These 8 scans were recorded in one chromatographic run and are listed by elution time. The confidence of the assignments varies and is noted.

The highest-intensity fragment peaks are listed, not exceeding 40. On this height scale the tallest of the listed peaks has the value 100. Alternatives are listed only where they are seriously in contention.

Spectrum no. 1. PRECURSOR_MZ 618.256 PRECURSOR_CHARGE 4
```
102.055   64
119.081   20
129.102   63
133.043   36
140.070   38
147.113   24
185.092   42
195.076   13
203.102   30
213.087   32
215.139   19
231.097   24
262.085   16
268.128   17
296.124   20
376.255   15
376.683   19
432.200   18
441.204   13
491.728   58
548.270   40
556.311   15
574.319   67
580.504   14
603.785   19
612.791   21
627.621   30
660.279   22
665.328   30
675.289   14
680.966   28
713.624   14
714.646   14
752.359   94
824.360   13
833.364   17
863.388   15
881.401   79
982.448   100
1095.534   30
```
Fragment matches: [(147.113, "y1+ +K"), (376.255, "y3+ +TK"), (665.328, "y5+ +C(+57.02)E"), (752.359, "y6+ +S"), (376.683, "y6++"), (881.401, "y7+ +E"), (441.204, "y7++"), (982.448, "y8+ +T"), (491.728, "y8++"), (1095.534, "y9+ +L"), (548.270, "y9++"), (612.791, "y10++ +E"), (660.279, "y16+++"), (713.624, "y17+++ +C(+57.02)"), (231.097, "b2+ +ET"), (129.102, "y1-H2O+"), (863.388, "y7-H2O+"), (432.200, "y7-H2O++"), (603.785, "y10-H2O++"), (833.364, "y14-H3PO4++"), (213.087, "b2-H2O+"), (102.055, "a1+"), (203.102, "a2+"), (215.139, "internal-LT"), (262.085, "internal-TC(+57.02)"), (133.043, "Imm-C(cam)")]
Peptide: ETTC(+57.02)SKES(+79.97)NEELTESC(+57.02)ETKK
Certainty: fairly high, 85%
Runners-up: ETTC(+57.02)S(+79.97)KESNEELTESC(+57.02)ETKK, very low, 10%
Protein's organism: Homo sapiens
Measured neutral mass: 2468.995 Da

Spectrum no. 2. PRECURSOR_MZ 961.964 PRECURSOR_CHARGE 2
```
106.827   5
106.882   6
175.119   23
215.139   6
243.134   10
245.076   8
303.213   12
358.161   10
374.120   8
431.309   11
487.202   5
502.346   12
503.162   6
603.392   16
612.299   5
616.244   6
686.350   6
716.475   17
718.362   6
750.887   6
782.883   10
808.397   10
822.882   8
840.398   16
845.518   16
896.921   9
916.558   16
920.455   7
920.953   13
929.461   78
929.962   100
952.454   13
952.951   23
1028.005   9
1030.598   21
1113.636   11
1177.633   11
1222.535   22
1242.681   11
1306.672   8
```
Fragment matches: [(175.119, "y1+ +R"), (303.213, "y2+ +K"), (431.309, "y3+ +K"), (502.346, "y4+ +A"), (603.392, "y5+ +T"), (716.475, "y6+ +L"), (845.518, "y7+ +E"), (916.558, "y8+ +A"), (1030.598, "y9+ +N"), (1177.633, "y10+ +M(+15.99)"), (1306.672, "y11+ +E"), (718.362, "y12++ +E"), (782.883, "y13++ +E"), (840.398, "y14++ +D"), (243.134, "b2+ +LE"), (358.161, "b3+ +D"), (487.202, "b4+ +E"), (616.244, "b5+ +E"), (1113.636, "y10-CH4SO+"), (1242.681, "y11-CH4SO+"), (750.887, "y13-CH4SO++"), (808.397, "y14-CH4SO++"), (215.139, "a2+"), (929.461, "precursor-CH4SO++"), (952.454, "precursor-H2O++"), (952.951, "precursor-NH3++"), (245.076, "internal-ED"), (374.120, "internal-EDE"), (503.162, "internal-EDEE"), (929.962, "precursor-CH4SO++ 13C")]
Peptide: LEDEEEM(+15.99)NAELTAKKR with an M+1 precursor
Certainty: high, 99%
Measured neutral mass: 1921.913 Da (M+1 peak)

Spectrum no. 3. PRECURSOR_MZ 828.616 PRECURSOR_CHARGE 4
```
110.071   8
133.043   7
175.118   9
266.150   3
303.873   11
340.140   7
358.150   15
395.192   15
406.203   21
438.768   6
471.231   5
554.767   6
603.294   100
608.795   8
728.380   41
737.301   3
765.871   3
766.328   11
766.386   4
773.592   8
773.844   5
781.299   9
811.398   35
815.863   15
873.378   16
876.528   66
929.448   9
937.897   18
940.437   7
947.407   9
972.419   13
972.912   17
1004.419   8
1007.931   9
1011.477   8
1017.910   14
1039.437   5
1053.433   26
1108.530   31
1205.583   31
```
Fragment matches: [(175.118, "y1+ +R"), (811.398, "y7+"), (406.203, "y7++"), (940.437, "y8+ +E"), (1011.477, "y9+ +A"), (1108.530, "y10+ +P"), (554.767, "y10++"), (1205.583, "y11+ +P"), (603.294, "y11++"), (947.407, "y25+++"), (358.150, "b3+ +GYH"), (471.231, "b4+ +L"), (766.328, "b13++"), (815.863, "b14++ +V"), (873.378, "b15++ +D"), (937.897, "b16++ +E"), (1017.910, "b17++ +C(+57.02)"), (1053.433, "b18++ +A"), (340.140, "b3-H2O+"), (266.150, "internal-APP"), (395.192, "internal-PPAE"), (110.071, "Imm-H"), (133.043, "Imm-C(cam)")]
Peptide: GYHLNEEGTRC(+57.02)VDVDEC(+57.02)APPAEPC(+57.02)GKGHR with an M+1 precursor
Certainty: fairly high, 90%
Protein's organism: Homo sapiens
Measured neutral mass: 3310.435 Da (M+1 peak)

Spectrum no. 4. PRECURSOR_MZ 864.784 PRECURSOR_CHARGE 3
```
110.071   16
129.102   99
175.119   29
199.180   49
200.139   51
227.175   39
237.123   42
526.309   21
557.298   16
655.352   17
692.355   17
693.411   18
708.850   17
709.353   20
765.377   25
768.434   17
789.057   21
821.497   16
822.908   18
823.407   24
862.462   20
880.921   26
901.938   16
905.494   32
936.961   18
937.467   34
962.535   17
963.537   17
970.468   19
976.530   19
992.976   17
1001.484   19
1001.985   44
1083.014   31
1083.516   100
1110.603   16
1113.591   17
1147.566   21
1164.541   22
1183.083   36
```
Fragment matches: [(175.119, "y1+ +R"), (526.309, "y4+ +HIT"), (655.352, "y5+ +E"), (768.434, "y6+ +L"), (905.494, "y7+ +H"), (976.530, "y8+ +A"), (1113.591, "y9+ +H"), (557.298, "y9++"), (708.850, "y12++ +TSD"), (822.908, "y14++ +LD"), (936.961, "y16++ +ID"), (1001.484, "y17++ +E"), (1083.014, "y18++ +Y"), (227.175, "b2+ +IL"), (992.976, "y17-NH3++"), (199.180, "a2+"), (110.071, "Imm-H"), (709.353, "y12++ 13C"), (823.407, "y14++ 13C"), (937.467, "y16++ 13C"), (1001.985, "y17++ 13C"), (1083.516, "y18++ 13C")]
Peptide: ILAKYEIDLDTSDHAHLEHITR with an M+2 precursor
Certainty: high, 99%
Protein's organism: Homo sapiens
Measured neutral mass: 2591.330 Da (M+2 peak)

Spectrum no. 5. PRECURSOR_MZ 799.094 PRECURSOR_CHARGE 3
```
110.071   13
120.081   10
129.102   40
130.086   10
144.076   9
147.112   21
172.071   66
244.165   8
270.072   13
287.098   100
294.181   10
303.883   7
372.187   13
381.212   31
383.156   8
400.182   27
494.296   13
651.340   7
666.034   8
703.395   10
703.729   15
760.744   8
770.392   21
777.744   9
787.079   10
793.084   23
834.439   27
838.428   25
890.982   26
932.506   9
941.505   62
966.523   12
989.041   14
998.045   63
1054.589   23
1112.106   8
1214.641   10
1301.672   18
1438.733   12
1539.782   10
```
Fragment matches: [(147.112, "y1+ +K"), (294.181, "y2+ +F"), (381.212, "y3+ +S"), (494.296, "y4+ +I"), (838.428, "y7+ +NTE"), (966.523, "y8+ +K"), (1214.641, "y10+ +TF"), (1301.672, "y11+ +S"), (651.340, "y11++"), (1438.733, "y12+ +H"), (1539.782, "y13+ +T"), (770.392, "y13++"), (834.439, "y14++ +K"), (890.982, "y15++ +L"), (941.505, "y16++ +T"), (998.045, "y17++ +L"), (1054.589, "y18++ +I"), (703.395, "y18+++"), (1112.106, "y19++ +D"), (760.744, "y20+++ +G"), (172.071, "b2+ +NG"), (287.098, "b3+ +D"), (400.182, "b4+ +I"), (129.102, "y1-H2O+"), (130.086, "y1-NH3+"), (932.506, "y16-H2O++"), (989.041, "y17-H2O++"), (270.072, "b3-NH3+"), (383.156, "b4-NH3+"), (144.076, "a2+"), (372.187, "a4+"), (793.084, "precursor-NH3+++"), (110.071, "Imm-H"), (120.081, "Imm-F"), (703.729, "y18+++ 13C")]
Peptide: NGDILTLKTHSTFKNTEISFK with an M+1 precursor
Certainty: high, 99%
Protein's organism: Homo sapiens
Measured neutral mass: 2394.260 Da (M+1 peak)

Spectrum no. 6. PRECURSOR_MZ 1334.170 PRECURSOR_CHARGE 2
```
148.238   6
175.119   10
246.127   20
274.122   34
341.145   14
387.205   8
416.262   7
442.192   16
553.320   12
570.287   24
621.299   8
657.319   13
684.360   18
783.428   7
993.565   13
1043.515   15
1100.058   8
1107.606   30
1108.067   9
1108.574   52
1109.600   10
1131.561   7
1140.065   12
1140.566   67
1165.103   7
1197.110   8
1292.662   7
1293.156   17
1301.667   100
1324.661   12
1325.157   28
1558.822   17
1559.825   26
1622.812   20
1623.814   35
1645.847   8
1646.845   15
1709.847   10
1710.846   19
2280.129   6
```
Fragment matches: [(175.119, "y1+ +R"), (416.262, "y3+ +QL"), (553.320, "y4+ +H"), (684.360, "y5+ +M"), (783.428, "y6+ +V"), (993.565, "y8+ +PL"), (1107.606, "y9+ +N"), (1622.812, "y14+"), (1709.847, "y15+ +S"), (1140.065, "y20++"), (274.122, "b2+ +C(+57.02)I"), (387.205, "b3+ +I"), (1043.515, "b9+"), (1140.566, "b10+ +P"), (1558.822, "y14-CH4SO+"), (1645.847, "y15-CH4SO+"), (1108.067, "y20-CH4SO++"), (1131.561, "y20-NH3++"), (246.127, "a2+"), (1324.661, "precursor-NH3++"), (341.145, "internal-PNE"), (442.192, "internal-PNET"), (570.287, "internal-PNETK"), (657.319, "internal-PNETKS"), (1108.574, "y20-CH4SO++ 13C"), (1325.157, "precursor-NH3++ 13C"), (1559.825, "y14-CH4SO+ 13C"), (1623.814, "y14+ 13C"), (1646.845, "y15-CH4SO+ 13C"), (1710.846, "y15+ 13C")]
Peptide: C(+57.02)IIPNETKSPGVM(+15.99)DNPLVMHQLR with an M+2 precursor
Certainty: medium, 80%
Runners-up: C(+57.02)IIPNETKSP(+15.99)GVMDNPLVMHQLR with an M+2 precursor, very low, 20%
Protein's organism: Homo sapiens
Measured neutral mass: 2666.325 Da (M+2 peak)

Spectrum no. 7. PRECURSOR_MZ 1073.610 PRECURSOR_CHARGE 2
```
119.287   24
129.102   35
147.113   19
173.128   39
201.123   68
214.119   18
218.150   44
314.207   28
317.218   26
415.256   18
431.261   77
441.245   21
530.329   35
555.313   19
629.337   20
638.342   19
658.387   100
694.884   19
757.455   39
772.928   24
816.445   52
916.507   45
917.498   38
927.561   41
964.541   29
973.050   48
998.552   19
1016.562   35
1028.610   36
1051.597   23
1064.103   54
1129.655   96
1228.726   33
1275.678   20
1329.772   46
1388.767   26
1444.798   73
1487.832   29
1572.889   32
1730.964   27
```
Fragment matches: [(147.113, "y1+ +K"), (218.150, "y2+ +A"), (317.218, "y3+ +V"), (431.261, "y4+ +N"), (530.329, "y5+ +V"), (658.387, "y7+ +GA"), (757.455, "y8+ +V"), (927.561, "y10+ +GL"), (1028.610, "y11+ +T"), (1129.655, "y12+ +T"), (1228.726, "y13+ +V"), (1329.772, "y14+ +T"), (1444.798, "y15+ +D"), (1572.889, "y16+ +K"), (1730.964, "y18+ +GT"), (916.507, "y19++ +T"), (973.050, "y20++ +L"), (201.123, "b2+ +TV"), (314.207, "b3+ +L"), (415.256, "b4+ +T"), (816.445, "b8+"), (917.498, "b9+ +T"), (1016.562, "b10+ +V"), (1275.678, "b13+ +TTG"), (638.342, "b13++"), (1388.767, "b14+ +L"), (694.884, "b14++"), (1487.832, "b15+ +V"), (772.928, "b16++ +G"), (964.541, "b20++"), (129.102, "y1-H2O+"), (555.313, "b6-H2O+"), (998.552, "b10-H2O+"), (629.337, "b13-H2O++"), (173.128, "a2+"), (1064.103, "precursor-H2O++"), (214.119, "internal-VN")]
Peptide: TVLTGTKDTVTTGLVGAVNVAK with an M+1 precursor
Certainty: high, 99%
Protein's organism: Homo sapiens
Measured neutral mass: 2145.205 Da (M+1 peak)

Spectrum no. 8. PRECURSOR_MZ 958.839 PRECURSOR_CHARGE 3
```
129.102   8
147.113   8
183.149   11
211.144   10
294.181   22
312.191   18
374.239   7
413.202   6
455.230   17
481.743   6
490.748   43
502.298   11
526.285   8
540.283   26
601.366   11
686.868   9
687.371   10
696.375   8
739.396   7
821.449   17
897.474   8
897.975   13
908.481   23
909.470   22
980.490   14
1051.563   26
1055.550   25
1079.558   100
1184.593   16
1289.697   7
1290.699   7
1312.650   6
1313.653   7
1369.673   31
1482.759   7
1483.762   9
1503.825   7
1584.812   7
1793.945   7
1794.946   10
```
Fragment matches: [(147.113, "y1+ +K"), (374.239, "y3+ +QV"), (502.298, "y4+ +Q"), (601.366, "y5+ +V"), (821.449, "y7+ +GY"), (908.481, "y8+ +S"), (1055.550, "y9+ +F"), (1184.593, "y10+ +E"), (1312.650, "y11+ +Q"), (1369.673, "y12+ +G"), (1482.759, "y13+ +L"), (1793.945, "y16+ +PLT"), (897.474, "y16++"), (455.230, "b8++"), (980.490, "b9+ +A"), (490.748, "b9++"), (1079.558, "b10+ +V"), (540.283, "b10++"), (1289.697, "b12+ +PL"), (1503.825, "b14+ +TL"), (129.102, "y1-H2O+"), (481.743, "b9-H2O++"), (686.868, "b13-H2O++"), (1051.563, "a10+"), (183.149, "internal-PL-CO"), (211.144, "internal-PL"), (294.181, "internal-PLT-H2O"), (312.191, "internal-PLT"), (687.371, "b13-H2O++ 13C"), (897.975, "y16++ 13C"), (1290.699, "b12+ 13C"), (1313.653, "y11+ 13C"), (1483.762, "y13+ 13C"), (1794.946, "y16+ 13C")]
Peptide: IGRTHTQDAVPLTLGQEFSGYVQQVK with an M+2 precursor
Certainty: high, 99%
Protein's organism: Homo sapiens
Measured neutral mass: 2873.495 Da (M+2 peak)

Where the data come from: The material is from Homo sapiens. Deep label-free proteomics of cardiac biopsies taken during mitral valve surgery from patients with mitral valve regurgitation and dilated left atrium but no atrial fibrillation, comparing right atrium, left atrium and left ventricle. These runs cover only right atrial biopsies from three individuals, each pre-fractionated into 12 high-pH fractions. The sample: material: right atrium biopsy; clinical group: mitral valve regurgitation; fraction: 5. The peptides come from proteins digested with trypsin. These are HCD spectra acquired on Q Exactive.